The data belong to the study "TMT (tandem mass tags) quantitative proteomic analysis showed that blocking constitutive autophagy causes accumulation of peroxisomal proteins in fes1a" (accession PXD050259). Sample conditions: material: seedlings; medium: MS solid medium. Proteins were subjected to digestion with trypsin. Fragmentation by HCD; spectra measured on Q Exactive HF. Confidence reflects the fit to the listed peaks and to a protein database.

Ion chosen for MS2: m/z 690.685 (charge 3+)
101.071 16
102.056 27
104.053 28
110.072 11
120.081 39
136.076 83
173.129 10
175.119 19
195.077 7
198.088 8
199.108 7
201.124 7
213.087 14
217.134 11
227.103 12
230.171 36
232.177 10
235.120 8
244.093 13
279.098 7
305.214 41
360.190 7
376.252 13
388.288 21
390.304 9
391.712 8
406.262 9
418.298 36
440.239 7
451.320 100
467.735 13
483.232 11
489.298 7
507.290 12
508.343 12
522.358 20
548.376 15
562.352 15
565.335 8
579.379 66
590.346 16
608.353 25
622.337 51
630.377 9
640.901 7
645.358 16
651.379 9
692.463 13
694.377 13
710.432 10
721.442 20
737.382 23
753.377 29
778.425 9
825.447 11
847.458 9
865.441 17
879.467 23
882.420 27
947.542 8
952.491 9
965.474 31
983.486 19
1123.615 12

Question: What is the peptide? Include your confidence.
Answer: (tmtpro)-TTDMETVYDMGAK(tmtpro) (99%)

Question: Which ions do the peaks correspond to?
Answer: 451.320 y1, 136.076 Imm-Y, 579.379 y3, 622.337 b3, 305.214 intact tag, 753.377 b4, 104.053 Imm-M, 102.056 Imm-E, 882.420 b5, 522.358 y2, 562.352 y3-NH3, 825.447 y5, 173.129 internal TV-CO, 406.262 b1, 201.124 internal TV, 489.298 b2-H2O, 279.098 internal YD